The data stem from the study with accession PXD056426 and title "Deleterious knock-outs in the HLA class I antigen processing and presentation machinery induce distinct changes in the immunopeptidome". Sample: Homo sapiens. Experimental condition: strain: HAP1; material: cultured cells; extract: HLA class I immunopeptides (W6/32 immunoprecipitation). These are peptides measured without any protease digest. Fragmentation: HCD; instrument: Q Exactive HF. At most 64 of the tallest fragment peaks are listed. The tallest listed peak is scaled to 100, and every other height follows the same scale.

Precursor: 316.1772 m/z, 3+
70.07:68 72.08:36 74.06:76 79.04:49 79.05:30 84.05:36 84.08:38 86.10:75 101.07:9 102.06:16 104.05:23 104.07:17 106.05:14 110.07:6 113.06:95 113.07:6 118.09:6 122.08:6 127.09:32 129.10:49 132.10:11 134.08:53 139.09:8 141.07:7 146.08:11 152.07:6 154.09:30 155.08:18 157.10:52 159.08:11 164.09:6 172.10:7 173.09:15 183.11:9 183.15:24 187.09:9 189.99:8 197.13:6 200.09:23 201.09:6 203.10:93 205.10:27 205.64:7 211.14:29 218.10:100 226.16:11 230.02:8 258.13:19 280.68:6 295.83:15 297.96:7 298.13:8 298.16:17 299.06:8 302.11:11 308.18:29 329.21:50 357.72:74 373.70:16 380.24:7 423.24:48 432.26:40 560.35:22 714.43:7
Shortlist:
1. TMGPKGRTV | 0.99
PTMs: none
Chemical formula: C39H71N13O12S
Monoisotopic mass: 945.5066 Da
Precursor mass error: +3.4 ppm
Share of listed intensity explained: 32%
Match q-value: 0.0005
Protein match: 60 kDa heat shock protein, mitochondrial (HSPD1, P10809)
Location: 54-62
Neutral mass: 945.510 Da
Residues whose order the peaks leave open: G6-T8
Peak annotations: 70.07 = imm P; 72.08 = imm V; 74.06 = a1; 84.08 = imm K-NH3; 104.05 = imm M; 118.09 = y1; 205.10 = a2; 258.13 = b5++; 280.68 = y5++; 329.21 = y6++; 357.72 = y7++; 423.24 = y8++; 432.26 = y4; 560.35 = y5; 714.43 = y7